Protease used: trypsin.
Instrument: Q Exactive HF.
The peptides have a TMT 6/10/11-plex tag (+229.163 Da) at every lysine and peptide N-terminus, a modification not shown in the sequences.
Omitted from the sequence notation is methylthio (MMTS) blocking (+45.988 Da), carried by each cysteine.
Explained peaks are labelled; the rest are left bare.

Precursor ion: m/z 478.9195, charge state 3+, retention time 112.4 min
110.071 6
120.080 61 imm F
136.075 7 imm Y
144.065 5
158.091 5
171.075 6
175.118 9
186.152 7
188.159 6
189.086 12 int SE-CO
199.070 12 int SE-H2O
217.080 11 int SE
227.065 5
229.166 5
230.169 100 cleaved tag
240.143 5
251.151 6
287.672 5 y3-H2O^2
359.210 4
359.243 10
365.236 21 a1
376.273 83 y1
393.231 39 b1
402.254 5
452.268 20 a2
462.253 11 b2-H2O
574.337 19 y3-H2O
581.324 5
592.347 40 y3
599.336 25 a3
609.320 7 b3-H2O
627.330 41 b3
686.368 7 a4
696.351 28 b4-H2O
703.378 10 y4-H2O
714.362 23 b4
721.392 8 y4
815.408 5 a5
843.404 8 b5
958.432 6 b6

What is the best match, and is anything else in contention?
YSFSEDTK
Estimated confidence: 99%

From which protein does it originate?
Sorbin and SH3 domain-containing protein 1 (Fragments) (Sorbs1, P84109, Rattus norvegicus), residues 14 to 21 (not unique: other genes encoding it, 1).

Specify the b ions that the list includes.
b1, b3, b4, b5 and b6.